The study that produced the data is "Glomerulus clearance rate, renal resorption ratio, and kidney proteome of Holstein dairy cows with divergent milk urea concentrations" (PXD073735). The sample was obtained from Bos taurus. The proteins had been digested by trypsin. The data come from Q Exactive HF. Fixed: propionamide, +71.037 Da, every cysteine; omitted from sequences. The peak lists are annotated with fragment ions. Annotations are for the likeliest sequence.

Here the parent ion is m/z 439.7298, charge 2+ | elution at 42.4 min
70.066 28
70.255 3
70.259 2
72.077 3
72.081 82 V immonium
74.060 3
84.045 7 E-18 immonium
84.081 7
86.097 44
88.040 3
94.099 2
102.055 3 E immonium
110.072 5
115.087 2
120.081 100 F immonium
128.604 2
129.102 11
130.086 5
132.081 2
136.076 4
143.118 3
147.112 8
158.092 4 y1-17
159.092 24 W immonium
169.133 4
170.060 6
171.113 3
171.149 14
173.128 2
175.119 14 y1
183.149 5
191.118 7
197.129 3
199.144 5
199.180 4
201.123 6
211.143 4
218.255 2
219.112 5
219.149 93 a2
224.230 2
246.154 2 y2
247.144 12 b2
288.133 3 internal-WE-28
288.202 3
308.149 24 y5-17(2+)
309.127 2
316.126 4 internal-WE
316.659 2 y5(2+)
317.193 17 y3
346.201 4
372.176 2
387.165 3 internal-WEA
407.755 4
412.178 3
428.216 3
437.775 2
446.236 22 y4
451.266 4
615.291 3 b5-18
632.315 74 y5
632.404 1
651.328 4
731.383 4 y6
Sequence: FVWEAAR
Confidence: confident
Other contenders: none
PTMs: none; Theoretical neutral mass: 877.4446 Da; Mass error: +0.5 ppm; Intensity explained: 68%; Bond coverage: 6 of 6; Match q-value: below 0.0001; Measured neutral mass: 877.445 Da